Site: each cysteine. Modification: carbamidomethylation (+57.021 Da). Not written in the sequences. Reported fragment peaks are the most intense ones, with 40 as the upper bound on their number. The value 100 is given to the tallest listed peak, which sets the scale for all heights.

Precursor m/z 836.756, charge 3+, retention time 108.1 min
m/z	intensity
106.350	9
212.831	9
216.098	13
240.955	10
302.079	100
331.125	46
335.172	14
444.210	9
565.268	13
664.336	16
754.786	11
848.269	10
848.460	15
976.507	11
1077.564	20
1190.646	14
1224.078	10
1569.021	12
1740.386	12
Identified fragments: 335.172 (y(3) +GMK), 565.268 (y(5) +TE), 664.336 (y(6) +V), 848.460 (y(8) +AI), 976.507 (y(9) +Q), 1077.564 (y(10) +T), 1190.646 (y(11) +L), 216.098 (b(2) +TN), 331.125 (b(3) +D), 444.210 (b(4) +I)
Proposed sequence: TNDIAGDGTTTATVLTQAIVTEGMK
Confidence: very likely, 90%
Modifications: none | Theoretical neutral mass: 2507.2425 Da | Share of listed intensity explained: 48% | Cleavages seen: 10 of 24 | From protein: Chaperonin GroEL (groEL, A0A3Q8CLF6) | Organism: Liquorilactobacillus hordei | Order taken from the database: T1-N2, A5-V14, A18-I19, T21-E22, G23-K25

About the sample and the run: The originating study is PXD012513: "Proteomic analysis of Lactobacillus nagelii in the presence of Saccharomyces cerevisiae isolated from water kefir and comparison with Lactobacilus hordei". Sample details: organism: Liquorilactobacillus hordei; strain: TMW 1.1822; material: whole culture cells; treatment: none (single culture); time: 10 hour; medium: water kefir medium. Protein cleavage by trypsin. Run on Q Exactive HF, fragmented with HCD.